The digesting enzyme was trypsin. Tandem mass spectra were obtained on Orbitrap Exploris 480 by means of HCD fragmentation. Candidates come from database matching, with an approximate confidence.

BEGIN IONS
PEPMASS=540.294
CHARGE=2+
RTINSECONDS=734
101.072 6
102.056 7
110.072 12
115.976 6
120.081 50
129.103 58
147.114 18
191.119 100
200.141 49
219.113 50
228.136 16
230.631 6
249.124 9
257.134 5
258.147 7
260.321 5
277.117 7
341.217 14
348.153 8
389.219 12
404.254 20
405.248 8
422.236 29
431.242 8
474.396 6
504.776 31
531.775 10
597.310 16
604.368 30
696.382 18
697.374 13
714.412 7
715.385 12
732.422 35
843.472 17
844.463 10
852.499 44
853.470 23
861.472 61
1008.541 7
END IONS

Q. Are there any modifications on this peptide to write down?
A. None.

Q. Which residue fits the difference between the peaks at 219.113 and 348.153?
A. Gap: 129.040 | Match: glutamate (E) | Residue mass: 129.043

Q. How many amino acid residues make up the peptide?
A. 9 amino acid residues.

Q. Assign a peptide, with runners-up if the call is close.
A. AFEQSIKEK
Confidence: firm

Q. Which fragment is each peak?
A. 101.072: imm(Q); 102.056: imm(E); 120.081: imm(F); 129.103: y1-H2O; 147.114: y1; 191.119: a2; 219.113: b2; 249.124: internal FE-CO; 258.147: y2-H2O; 277.117: internal FE; 348.153: b3; 404.254: y3; 422.236: y7-H2O 2+; 431.242: y7 2+; 504.776: y8 2+; 531.775: precursor-NH3 2+; 604.368: y5; 714.412: y6-H2O; 732.422: y6; 843.472: y7-H2O; 861.472: y7; 1008.541: y8

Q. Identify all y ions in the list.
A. y1, y3, y5, y6, y7 and y8.

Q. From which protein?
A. Probable membrane transporter protein (SAMN02745219_00146, A0A1M6AHI6, Desulfofundulus thermosubterraneus), residues 238 to 246.

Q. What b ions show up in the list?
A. b2 and b3.